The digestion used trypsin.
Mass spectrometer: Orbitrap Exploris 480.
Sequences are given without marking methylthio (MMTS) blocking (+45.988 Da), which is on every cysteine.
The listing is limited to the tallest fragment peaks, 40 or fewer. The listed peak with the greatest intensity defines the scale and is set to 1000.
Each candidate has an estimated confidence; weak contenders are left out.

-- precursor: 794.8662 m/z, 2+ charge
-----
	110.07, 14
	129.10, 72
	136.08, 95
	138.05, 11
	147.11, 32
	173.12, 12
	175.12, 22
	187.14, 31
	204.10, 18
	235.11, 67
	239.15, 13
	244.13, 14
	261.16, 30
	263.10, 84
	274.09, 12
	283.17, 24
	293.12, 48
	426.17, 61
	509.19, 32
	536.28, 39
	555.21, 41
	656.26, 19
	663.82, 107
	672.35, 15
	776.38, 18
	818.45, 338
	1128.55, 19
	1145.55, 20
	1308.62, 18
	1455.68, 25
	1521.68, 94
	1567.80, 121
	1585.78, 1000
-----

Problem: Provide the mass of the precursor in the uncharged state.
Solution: The m/z less the proton mass (1.00728), all multiplied by 2, is 1587.718 Da.

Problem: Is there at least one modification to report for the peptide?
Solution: No, none to report.

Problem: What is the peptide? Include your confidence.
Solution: DFYETDPGKFQNK
Confidence: 99%

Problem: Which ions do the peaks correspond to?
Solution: imm. Y at 136.08 | y1 at 147.11 | a2 at 235.11 | y2-NH3 at 244.13 | y2 at 261.16 | b2 at 263.10 | b3 at 426.17 | int YETD at 509.19 | y4 at 536.28 | b4 at 555.21 | b5 at 656.26 | y11²⁺ at 663.82 | int PGKFQN at 672.35 | y7 at 818.45 | y10-H2O at 1145.55 | y11-H2O at 1308.62

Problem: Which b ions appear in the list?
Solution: b2, b3, b4 and b5.

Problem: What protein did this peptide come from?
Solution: Alpha-1,4 glucan phosphorylase (PYGM, A0AAD8CRJ0, Acipenser oxyrinchus), residues 471 to 483.

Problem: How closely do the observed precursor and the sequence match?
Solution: Compared with the calculated m/z (794.8675), the error amounts to -1.7 ppm.